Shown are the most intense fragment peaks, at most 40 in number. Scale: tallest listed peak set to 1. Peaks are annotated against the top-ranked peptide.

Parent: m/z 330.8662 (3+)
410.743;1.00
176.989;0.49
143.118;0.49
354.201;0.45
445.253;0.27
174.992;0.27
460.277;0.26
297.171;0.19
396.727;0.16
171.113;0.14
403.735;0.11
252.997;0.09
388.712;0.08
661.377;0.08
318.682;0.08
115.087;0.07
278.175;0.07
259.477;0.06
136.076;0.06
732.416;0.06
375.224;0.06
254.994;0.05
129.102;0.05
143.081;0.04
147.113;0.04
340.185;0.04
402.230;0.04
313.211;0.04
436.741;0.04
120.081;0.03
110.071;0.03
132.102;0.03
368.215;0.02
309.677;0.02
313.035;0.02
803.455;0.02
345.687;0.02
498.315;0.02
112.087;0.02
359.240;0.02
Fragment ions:
132.102 → y1+
359.240 → y3+
375.224 → y6++
410.743 → y7++
460.277 → y8++
171.113 → b2+
498.315 → y4-NH3+
661.377 → y5-NH3+
732.416 → y6-NH3+
803.455 → y7-NH3+
402.230 → y7-NH3++
143.118 → a2+
115.087 → AA-CO internal
143.081 → AA internal
313.211 → RR internal
112.087 → immonium R-NH3
136.076 → immonium Y
Peptide matches: {"AVAAYRRAL": "99%"}
PTMs: none | Formula: C44H75N15O11 | Calculated monoisotopic mass: 989.5770 Da | Error: -0.3 ppm | Explained intensity: 47% | Taxon: Homo sapiens | Measured neutral mass: 989.577 Da | Stretches of unproven order: A4-R6, R7-A8

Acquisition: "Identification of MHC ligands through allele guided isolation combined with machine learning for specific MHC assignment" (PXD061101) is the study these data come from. Sample: Homo sapiens. Conditions of this sample: strain: LP-1; material: cell line MHC class I immunopeptides; extract: 50% acetonitrile C18 elution. These peptides were analyzed without prior protease digestion. The fragmentation method was HCD, and the measurements were made on Q Exactive.